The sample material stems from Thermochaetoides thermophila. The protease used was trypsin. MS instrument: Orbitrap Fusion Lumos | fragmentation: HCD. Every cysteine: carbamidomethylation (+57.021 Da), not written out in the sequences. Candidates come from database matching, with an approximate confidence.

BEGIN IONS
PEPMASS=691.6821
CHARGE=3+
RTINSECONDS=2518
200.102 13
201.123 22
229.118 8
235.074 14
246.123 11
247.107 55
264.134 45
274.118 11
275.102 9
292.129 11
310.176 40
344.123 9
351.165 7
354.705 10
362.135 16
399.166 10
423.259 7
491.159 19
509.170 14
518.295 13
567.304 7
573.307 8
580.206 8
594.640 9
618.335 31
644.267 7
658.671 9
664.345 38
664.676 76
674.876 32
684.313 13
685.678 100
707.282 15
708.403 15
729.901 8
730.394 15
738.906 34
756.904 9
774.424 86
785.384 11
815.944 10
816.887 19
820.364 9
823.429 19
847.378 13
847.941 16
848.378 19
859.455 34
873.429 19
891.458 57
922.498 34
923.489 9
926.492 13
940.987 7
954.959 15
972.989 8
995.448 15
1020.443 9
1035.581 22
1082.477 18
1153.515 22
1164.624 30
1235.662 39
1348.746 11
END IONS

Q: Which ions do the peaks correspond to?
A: 310.176 (y2) | 423.259 (y3) | 708.403 (y5) | 354.705 (y5++) | 823.429 (y6) | 922.498 (y7) | 1035.581 (y8) | 518.295 (y8++) | 1164.624 (y9) | 1235.662 (y10) | 618.335 (y10++) | 1348.746 (y11) | 674.876 (y11++) | 738.906 (y12++) | 774.424 (y13++) | 847.941 (y14++) | 891.458 (y15++) | 594.640 (y15+++) | 972.989 (y16++) | 292.129 (b2) | 729.901 (y12-H2O++) | 730.394 (y12-NH3++) | 815.944 (y14-CH4SO++) | 859.455 (y15-CH4SO++) | 940.987 (y16-CH4SO++) | 274.118 (b2-H2O) | 275.102 (b2-NH3) | 362.135 (b3-NH3) | 509.170 (b4-NH3) | 580.206 (b5-NH3) | 707.282 (b6-H2O) | 820.364 (b7-H2O) | 1020.443 (b9-H2O) | 816.887 (b14-H2O++) | 873.429 (b15-H2O++) | 954.959 (b16-H2O++) | 264.134 (a2) | 351.165 (a3) | 685.678 (precursor-H2O+++) | 200.102 (int AQ) | 235.074 (int SM(ox))

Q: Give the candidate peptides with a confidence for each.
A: QYSM(ox)AQIAELVDREIYK (0.99)